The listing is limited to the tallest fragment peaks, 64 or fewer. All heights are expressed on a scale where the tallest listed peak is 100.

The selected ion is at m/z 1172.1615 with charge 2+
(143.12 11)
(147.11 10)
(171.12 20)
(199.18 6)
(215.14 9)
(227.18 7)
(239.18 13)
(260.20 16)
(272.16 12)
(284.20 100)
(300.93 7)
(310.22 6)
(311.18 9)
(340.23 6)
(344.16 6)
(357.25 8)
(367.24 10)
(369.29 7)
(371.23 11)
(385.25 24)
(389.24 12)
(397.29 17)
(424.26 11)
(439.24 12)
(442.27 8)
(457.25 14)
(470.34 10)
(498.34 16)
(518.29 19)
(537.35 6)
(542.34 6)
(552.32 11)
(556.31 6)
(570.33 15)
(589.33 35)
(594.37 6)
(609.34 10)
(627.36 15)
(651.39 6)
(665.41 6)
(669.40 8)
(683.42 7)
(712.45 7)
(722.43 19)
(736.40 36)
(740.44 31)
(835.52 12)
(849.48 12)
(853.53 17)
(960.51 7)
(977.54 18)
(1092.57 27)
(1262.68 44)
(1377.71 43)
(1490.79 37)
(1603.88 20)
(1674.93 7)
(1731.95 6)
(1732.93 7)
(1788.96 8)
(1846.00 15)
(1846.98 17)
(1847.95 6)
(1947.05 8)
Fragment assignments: 147.11 y1, 260.20 y2, 389.24 y3, 518.29 y4, 589.33 y5, 736.40 y6, 849.48 y7, 977.54 y8, 1092.57 y9, 1262.68 y11, 1377.71 y12, 1490.79 y13, 1603.88 y14, 1674.93 y15, 1731.95 y16, 1788.96 y17, 1846.00 y18, 1947.05 y19, 171.12 b2, 284.20 b3, 397.29 b4, 498.34 b5, 669.40 b8, 740.44 b9, 853.53 b10, 371.23 y3-H2O, 960.51 y8-NH3, 537.35 b6-H2O, 594.37 b7-H2O, 651.39 b8-H2O, 722.43 b9-H2O, 835.52 b10-H2O, 143.12 a2, 369.29 a4, 470.34 a5, 712.45 a9, 199.18 int II-CO, 215.14 int LT, 227.18 int II, 272.16 int LTG, 385.25 int ILTG
Possible sequences:
* GIILTGGGALLDGIDQLFAEELK [99%]
Modified residues: none
Calculated mass: 2342.2733 Da
Precursor mass error: +15.0 ppm
Share of listed intensity explained: 77%
Bond coverage: 20 of 22
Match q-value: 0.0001
Protein: Cell shape-determining protein MreB (mreB, A0AAW9K1M6)
Location: 277-299
Organism: Carnobacterium maltaromaticum
Measured neutral mass: 2342.308 Da

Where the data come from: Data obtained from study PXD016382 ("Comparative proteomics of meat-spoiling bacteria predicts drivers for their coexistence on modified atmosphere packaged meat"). The sample: material: bacterial cells; medium: meat simulation medium; time: exponential growth phase. The proteins underwent trypsin digestion. Fragmentation was carried out by HCD, with Q Exactive HF-X as the instrument.